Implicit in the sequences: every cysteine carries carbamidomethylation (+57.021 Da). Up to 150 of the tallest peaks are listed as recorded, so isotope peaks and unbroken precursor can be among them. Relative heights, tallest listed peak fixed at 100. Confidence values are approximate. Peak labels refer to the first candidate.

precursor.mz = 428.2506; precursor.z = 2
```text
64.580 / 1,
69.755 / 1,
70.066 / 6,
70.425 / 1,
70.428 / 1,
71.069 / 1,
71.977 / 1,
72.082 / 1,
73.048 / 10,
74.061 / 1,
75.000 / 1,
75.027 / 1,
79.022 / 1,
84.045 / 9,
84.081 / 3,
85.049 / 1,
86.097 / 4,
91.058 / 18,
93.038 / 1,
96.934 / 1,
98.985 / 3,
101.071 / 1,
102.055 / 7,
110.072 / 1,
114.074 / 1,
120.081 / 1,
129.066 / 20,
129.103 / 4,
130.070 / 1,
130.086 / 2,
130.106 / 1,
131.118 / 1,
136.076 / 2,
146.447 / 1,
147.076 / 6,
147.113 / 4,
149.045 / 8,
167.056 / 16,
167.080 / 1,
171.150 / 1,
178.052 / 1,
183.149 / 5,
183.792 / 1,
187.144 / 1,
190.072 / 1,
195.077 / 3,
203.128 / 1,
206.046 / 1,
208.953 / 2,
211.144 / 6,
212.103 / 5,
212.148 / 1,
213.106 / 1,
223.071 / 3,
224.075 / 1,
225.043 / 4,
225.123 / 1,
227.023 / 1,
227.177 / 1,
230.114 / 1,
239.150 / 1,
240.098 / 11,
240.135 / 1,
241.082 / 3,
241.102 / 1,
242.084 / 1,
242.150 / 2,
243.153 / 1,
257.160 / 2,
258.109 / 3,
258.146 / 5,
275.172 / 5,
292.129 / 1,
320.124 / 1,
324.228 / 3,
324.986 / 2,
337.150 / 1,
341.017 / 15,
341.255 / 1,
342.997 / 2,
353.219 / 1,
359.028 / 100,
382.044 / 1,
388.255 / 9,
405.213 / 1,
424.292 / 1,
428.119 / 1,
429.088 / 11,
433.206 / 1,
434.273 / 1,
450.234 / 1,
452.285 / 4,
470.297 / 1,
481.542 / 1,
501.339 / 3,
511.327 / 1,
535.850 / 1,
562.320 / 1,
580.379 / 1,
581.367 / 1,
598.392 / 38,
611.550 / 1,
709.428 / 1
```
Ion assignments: 147.11 [y1 +K]; 275.17 [y2 +Q]; 388.26 [y3 +L]; 501.34 [y4 +L]; 598.39 [y5 +P]; 258.11 [b2 +EQ]; 129.10 [y1-H2O]; 130.09 [y1-NH3]; 257.16 [y2-H2O]; 258.15 [y2-NH3]; 581.37 [y5-NH3]; 709.43 [y6-NH3]; 240.10 [b2-H2O]; 241.08 [b2-NH3]; 337.15 [b3-H2O]; 450.23 [b4-H2O]; 102.06 [a1]; 230.11 [a2]; 324.23 [internal PLL]; 452.29 [internal QPLL]; 70.07 [imm. P]; 84.05 [imm. E-H2O]; 84.08 [imm. K-NH3]; 86.10 [imm. L/I]; 101.07 [imm. Q]; 71.07 [imm. P+i]; 85.05 [imm. E-H2O+i]; 130.11 [y1-H2O+i]; 241.10 [b2-H2O+i]; 242.08 [b2-NH3+i]
What it could be:
1. EQPLLQK (prob. 0.99)
Elemental formula: C38H66N10O12; Intensity explained: 33%; Cleavages seen: 5 of 6; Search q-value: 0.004; From protein: Thiol-disulfide isomerase or thioredoxin (SAMN05444388_104202, A0A1M5MKR5); Species: Flavobacterium johnsoniae

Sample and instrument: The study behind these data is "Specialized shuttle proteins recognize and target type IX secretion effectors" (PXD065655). Taxonomy: Flavobacterium johnsoniae. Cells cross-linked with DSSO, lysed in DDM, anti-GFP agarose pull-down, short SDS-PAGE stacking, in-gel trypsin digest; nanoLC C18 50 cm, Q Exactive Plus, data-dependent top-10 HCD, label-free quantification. Experimental condition: strain: CJ1827 (streptomycin-resistant derivative of ATCC 17061); material: cell lysate; medium: Casitone Yeast Extract (CYE); extract: anti-GFP co-immunoprecipitation after DSSO cross-linking. The peptides come from proteins digested with trypsin. The measurements were made on Q Exactive Plus. Fragments with a clear isotope pattern were recalculated as singly charged ions.